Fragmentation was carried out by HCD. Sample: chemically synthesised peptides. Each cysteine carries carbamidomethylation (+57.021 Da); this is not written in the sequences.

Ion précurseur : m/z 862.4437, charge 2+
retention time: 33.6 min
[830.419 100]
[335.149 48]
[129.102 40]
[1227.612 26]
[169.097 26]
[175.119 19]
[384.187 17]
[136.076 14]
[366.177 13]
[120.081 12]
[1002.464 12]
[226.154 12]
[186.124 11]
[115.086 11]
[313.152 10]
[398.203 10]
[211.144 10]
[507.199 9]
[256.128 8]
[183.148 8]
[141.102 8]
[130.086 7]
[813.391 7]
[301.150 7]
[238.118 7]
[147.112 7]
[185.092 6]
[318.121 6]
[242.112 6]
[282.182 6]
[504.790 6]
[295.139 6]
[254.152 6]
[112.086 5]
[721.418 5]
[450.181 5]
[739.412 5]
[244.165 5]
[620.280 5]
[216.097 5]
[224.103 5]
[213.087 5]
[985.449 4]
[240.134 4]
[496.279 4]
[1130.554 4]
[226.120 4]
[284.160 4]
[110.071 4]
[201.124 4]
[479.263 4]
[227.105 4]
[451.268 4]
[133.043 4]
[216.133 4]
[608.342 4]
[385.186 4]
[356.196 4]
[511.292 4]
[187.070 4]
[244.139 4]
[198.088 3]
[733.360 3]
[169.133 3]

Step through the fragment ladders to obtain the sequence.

In neutral form, the 2+ precursor at m/z 862.4437 has a mass of 1722.873 Da.

y series (read from the C-terminus; start 19.018, water plus a proton):
y1 175.119: +156.101 = R
y2 335.149: +160.030 = C(+57.02)
y3 450.181: +115.032 = D
y4 507.199: +57.018 = G
y5 620.280: +113.081 = L/I
y6 733.360: +113.080 = L/I
y7 830.419: +97.059 = P
y9 1002.464: +172.045 = maybe D + G; order not shown
y10 1130.554: +128.090 = K
y11 1227.612: +97.058 = P
Spacing between the final y ion and MH+: 496.27 = an unassigned stretch

The b-ion series, read from the N-terminus, with a start of 1.007 (one proton):
b? 216.097: +215.090 = maybe N + T, or Q + S; order not shown
b? 313.152: +97.055 = P
b? 384.187: +71.035 = A

The complement of y 1227.612 lies 113.09 from b 384.187: L/I

Together the steps give [gap 215.090]PALPK[gap 172.045]PLLGDCR, with each open stretch written as its mass. Read L as L or I.

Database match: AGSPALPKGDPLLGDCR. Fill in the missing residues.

215.090: AGS, 215.091 by calculation
172.045: GD, 172.048 by calculation
Whole peptide: calculated 1722.872 Da, measured 1722.873.

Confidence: 0.99
Interpreted peaks: 112.086 -> immonium R-NH3 | 133.043 -> immonium C(cam) | 141.102 -> int(PA-CO) | 169.097 -> int(PA) | 175.119 -> y1 | 183.148 -> int(LP-CO) | 185.092 -> int(SP) | 186.124 -> int(KG) | 198.088 -> b3-H2O | 211.144 -> int(LP) | 213.087 -> int(DP) | 216.097 -> b3 | 224.103 -> int(GSP-H2O) | 226.154 -> int(PK) | 238.118 -> int(SPA-H2O) | 242.112 -> int(GSP) | 256.128 -> int(SPA) | 282.182 -> int(PAL) | 295.139 -> b4-H2O | 301.150 -> int(KGD) | 313.152 -> b4 | 318.121 -> y2-NH3 | 335.149 -> y2 | 366.177 -> b5-H2O | 384.187 -> b5 | 398.203 -> int(PKGD) | 450.181 -> y3 | 479.263 -> b6-H2O | 496.279 -> int(PLLGD) | 507.199 -> y4 | 608.342 -> int(PKGDPL) | 620.280 -> y5 | 733.360 -> y6 | 813.391 -> y7-NH3 | 830.419 -> y7 | 985.449 -> y9-NH3 | 1002.464 -> y9 | 1130.554 -> y10 | 1227.612 -> y11